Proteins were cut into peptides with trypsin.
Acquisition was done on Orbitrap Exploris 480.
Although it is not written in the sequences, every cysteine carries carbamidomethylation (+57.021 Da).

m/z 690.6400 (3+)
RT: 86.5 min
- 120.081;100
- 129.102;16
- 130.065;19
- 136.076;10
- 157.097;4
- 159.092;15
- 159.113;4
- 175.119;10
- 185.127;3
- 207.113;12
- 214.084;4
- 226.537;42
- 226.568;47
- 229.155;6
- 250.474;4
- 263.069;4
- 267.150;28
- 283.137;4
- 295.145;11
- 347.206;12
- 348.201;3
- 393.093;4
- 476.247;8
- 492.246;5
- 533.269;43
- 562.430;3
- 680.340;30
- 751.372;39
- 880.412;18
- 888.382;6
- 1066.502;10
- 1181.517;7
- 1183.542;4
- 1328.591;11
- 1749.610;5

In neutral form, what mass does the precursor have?
Using (m/z − 1.00728) × 3, the mass is 2068.898 Da.

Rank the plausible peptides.
FFM[+15.9949]DGKFDWEAFGEATR
Certainty: firm

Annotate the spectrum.
120.081 immonium F, 159.092 immonium W, 175.119 y1+, 263.069 internal M[+15.9949]D, 267.150 a2+, 295.145 b2+, 347.206 y3+, 476.247 y4+, 533.269 y5+, 680.340 y6+, 751.372 y7+, 880.412 y8+, 888.382 y15++, 1066.502 y9+, 1181.517 y10+, 1328.591 y11+